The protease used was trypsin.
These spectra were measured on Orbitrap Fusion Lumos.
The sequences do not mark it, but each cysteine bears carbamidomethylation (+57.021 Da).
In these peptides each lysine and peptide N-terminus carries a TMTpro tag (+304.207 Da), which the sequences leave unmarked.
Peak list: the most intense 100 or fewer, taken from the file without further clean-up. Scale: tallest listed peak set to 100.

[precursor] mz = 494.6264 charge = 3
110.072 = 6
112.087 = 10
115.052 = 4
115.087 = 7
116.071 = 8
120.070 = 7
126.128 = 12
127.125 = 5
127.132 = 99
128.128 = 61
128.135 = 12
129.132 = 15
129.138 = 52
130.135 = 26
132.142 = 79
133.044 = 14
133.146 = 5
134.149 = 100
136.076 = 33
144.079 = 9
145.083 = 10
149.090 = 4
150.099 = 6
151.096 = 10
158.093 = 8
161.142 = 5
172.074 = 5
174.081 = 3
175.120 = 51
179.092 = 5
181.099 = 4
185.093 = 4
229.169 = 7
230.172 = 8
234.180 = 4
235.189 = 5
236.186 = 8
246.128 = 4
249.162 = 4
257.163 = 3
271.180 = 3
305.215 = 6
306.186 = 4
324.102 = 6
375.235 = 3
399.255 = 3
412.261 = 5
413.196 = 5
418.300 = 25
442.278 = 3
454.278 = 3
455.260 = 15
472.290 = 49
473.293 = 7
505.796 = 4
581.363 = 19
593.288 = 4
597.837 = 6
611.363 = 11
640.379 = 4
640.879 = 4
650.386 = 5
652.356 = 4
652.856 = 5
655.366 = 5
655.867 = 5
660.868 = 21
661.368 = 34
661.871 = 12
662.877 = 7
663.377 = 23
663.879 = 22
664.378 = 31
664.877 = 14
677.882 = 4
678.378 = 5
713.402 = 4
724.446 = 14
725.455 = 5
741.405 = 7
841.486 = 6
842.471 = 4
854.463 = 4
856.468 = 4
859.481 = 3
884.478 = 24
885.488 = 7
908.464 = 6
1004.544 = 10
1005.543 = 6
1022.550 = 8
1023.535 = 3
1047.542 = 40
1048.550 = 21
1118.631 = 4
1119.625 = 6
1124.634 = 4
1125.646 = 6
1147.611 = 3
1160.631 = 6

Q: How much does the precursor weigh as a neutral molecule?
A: Computed: 1480.857 Da. Method: (m/z − 1.00728) × 3.

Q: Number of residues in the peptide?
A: 9 amino acid residues.

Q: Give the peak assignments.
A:
175.120  y1
375.235  y3
472.290  y4
418.300  b1
581.363  b2
741.405  b3
505.796  b5(2+)
597.837  b7(2+)
158.093  y1-17
271.180  y2-17
454.278  y4-18
455.260  y4-17
611.363  y5-17
306.186  y5-17(2+)
724.446  y6-17
884.478  y7-17
1047.542  y8-17
713.402  a3
185.093  int(PS)
324.102  int(YC)
593.288  int(YCLR)
112.087  R-17 immonium
133.044  C(cam) immonium
136.076  Y immonium
305.215  tag ion
126.128  tag reporter
127.125  tag reporter
127.132  tag reporter
128.128  tag reporter
128.135  tag reporter
129.132  tag reporter
129.138  tag reporter
130.135  tag reporter
132.142  tag reporter
133.146  tag reporter
134.149  tag reporter
473.293  y4+i
725.455  y6-17+i
885.488  y7-17+i
1048.550  y8-17+i

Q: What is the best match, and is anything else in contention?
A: LYCLRPSLR [99%]

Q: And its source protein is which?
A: Outer dense fiber protein 1 (Odf1, Q61999), residues 81 to 89.

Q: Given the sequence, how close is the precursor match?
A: m/z calculated: 494.6242. Resulting error: +4.4 ppm.

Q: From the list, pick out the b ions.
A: b1, b2, b3, b5 and b7.

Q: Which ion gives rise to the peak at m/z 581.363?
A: The m/z 581.363 peak is b2, meaning the first 2 residues (LY), charge 1+.